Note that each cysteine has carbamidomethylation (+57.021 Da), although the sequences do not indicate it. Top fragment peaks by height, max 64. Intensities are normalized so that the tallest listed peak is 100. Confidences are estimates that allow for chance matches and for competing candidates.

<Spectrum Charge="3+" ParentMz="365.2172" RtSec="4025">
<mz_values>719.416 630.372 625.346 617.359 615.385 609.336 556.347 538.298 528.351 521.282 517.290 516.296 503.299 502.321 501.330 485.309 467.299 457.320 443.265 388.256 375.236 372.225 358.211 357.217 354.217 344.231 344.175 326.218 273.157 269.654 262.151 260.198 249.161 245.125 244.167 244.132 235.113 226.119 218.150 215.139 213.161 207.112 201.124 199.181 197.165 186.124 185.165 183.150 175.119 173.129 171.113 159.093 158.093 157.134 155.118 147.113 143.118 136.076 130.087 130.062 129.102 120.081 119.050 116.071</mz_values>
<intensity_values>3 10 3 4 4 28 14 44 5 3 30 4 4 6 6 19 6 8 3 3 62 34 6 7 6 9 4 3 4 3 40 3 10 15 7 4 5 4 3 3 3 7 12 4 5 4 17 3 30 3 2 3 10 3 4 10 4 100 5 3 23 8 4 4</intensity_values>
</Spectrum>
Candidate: KGSVLAYLSR
Assignment confidence: 99%
Next best: none found
Mods: none; Calculated mass: 1092.6291 Da; Precursor error: +0.6 ppm; Matched intensity: 68%; Bond coverage: 8 of 9; Species: Bombyx mori
Assigned peaks: 136.076: Imm-Y; 158.093: y1-NH3+; 173.129: int. LS-CO; 175.119: y1+; 185.165: int. VL-CO; 186.124: b2+; 201.124: int. LS; 213.161: int. VL; 226.119: int. GSV-H2O; 244.132: int. GSV; 245.125: y2-NH3+; 262.151: y2+; 269.654: y4++; 273.157: b3+; 344.231: a4+; 354.217: b4-H2O+; 358.211: y3-NH3+; 372.225: b4+; 375.236: y3+; 467.299: b5-H2O+; 485.309: b5+; 528.351: a6+; 538.298: y4+; 556.347: b6+; 609.336: y5+; 719.416: b7+

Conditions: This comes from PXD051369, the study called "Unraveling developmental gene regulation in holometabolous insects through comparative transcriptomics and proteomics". The material is from Bombyx mori. Conditions of this sample: material: whole animal; time: egg, freshly laid (white); stage: egg. Proteins were digested with trypsin. Fragmentation was carried out by HCD, with Orbitrap Exploris 480 as the instrument.